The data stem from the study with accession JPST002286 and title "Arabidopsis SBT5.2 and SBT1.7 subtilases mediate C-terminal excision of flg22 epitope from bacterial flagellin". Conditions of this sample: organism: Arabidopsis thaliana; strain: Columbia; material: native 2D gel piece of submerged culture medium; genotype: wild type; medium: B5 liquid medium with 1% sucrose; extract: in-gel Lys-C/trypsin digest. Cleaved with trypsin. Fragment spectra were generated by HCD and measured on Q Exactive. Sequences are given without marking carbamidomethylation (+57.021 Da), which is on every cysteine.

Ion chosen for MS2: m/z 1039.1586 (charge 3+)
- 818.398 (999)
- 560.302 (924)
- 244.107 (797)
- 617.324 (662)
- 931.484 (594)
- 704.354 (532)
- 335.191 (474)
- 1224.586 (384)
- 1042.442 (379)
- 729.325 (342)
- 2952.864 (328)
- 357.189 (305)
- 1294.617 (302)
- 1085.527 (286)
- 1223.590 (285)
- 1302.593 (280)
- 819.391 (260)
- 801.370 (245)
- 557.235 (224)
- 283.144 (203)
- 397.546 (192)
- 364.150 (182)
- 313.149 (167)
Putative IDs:
1. GWLPWTGDTAPDTIFYAEYLNSGPGASTK (good)
PTMs: none
Explained intensity: 76%
From protein: Probable pectinesterase/pectinesterase inhibitor 46 (PME46, Q9FF78)
Observed mass: 3114.454 Da
Residues whose order the peaks leave open: G1-W2, P4-Y16, E18-Y19, P24-A26, S27-K29
Annotation:
335.191  y3
560.302  y6
617.324  y7
704.354  y8
818.398  y9
931.484  y10
1223.590  y12
1294.617  y13
244.107  b2
357.189  b3
801.370  y9-NH3
313.149  int. PGAS
364.150  int. YAE
557.235  int. PWTGD
1224.586  y12 isotope